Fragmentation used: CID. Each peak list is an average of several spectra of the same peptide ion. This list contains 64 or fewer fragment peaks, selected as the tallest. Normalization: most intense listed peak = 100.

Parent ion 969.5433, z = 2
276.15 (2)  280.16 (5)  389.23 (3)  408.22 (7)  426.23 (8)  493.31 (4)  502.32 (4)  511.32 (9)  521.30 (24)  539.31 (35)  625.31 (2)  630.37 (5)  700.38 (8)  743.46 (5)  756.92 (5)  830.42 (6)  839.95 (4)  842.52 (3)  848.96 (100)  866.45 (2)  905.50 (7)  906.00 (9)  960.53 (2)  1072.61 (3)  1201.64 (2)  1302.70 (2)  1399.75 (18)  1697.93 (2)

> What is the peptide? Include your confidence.
GAIPSLPTETEVLQLIEK
Certainty: high, 99%

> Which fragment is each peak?
276.15 [y2], 389.23 [y3], 408.22 [b5-H2O], 426.23 [b5], 502.32 [y4], 511.32 [a6], 521.30 [b6-H2O], 539.31 [b6], 625.31 [int PSLPTE], 630.37 [y5], 700.38 [y12 2+], 743.46 [y6], 756.92 [y13 2+], 839.95 [y15-H2O 2+], 842.52 [y7], 848.96 [y15 2+], 866.45 [b9], 905.50 [y16 2+], 906.00 [y16 2+ isotope], 960.53 [parent-H2O 2+], 1072.61 [y9], 1201.64 [y10], 1302.70 [y11], 1399.75 [y12]

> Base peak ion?
What appears at m/z 848.96 is y15 2+, namely the last 15 residues (PSLPTETEVLQLIEK), charge 2+.